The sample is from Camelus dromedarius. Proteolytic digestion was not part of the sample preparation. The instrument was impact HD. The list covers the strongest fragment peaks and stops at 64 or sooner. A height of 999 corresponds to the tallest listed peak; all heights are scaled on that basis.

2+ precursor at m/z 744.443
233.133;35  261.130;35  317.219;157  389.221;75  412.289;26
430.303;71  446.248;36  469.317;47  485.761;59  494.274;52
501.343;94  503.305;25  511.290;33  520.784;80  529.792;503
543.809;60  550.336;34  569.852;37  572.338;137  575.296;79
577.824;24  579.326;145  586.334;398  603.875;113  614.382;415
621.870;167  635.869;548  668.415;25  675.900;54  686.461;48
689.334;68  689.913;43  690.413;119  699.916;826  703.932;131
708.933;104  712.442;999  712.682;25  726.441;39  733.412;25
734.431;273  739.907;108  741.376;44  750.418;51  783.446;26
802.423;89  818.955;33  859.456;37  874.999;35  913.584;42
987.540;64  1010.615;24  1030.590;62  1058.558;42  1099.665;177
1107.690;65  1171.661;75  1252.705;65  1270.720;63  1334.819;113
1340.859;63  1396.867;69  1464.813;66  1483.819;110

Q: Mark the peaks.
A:
  317.219 y3
  430.303 y4
  501.343 y5
  686.461 y7
  913.584 y9
  1099.665 y11
  550.336 y11²⁺
  614.382 y12²⁺
  1340.859 y13
  261.130 b2
  389.221 b3
  446.248 b4
  575.296 b5
  689.334 b6
  802.423 b7
  859.456 b8
  987.540 b9
  494.274 b9²⁺
  1058.558 b10
  529.792 b10²⁺
  1171.661 b11
  586.334 b11²⁺
  1270.720 b12
  635.869 b12²⁺
  699.916 b13²⁺
  412.289 y4-H2O
  511.290 b5-CH4SO
  485.761 b9-NH3²⁺
  520.784 b10-H2O²⁺
  577.824 b11-NH3²⁺
  1252.705 b12-H2O
  1334.819 b13-CH4SO
  233.133 a2
  1030.590 a10
  712.442 p-CH4SO²⁺

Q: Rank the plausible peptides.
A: {"M(+15.99)LKGENLGKAIVKA": 0.99}

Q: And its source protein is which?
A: Prostaglandin reductase 1 (Cadr_000016032, A0A5N4EB94), residues 286 to 299 (shared; other genes: 1).

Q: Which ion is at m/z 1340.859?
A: The m/z 1340.859 peak is y13, meaning the last 13 residues (LKGENLGKAIVKA), charge 1+.

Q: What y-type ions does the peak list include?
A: y3, y4, y5, y7, y9, y11, y12 and y13.

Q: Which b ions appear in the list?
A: b2, b3, b4, b5, b6, b7, b8, b9, b10, b11, b12 and b13.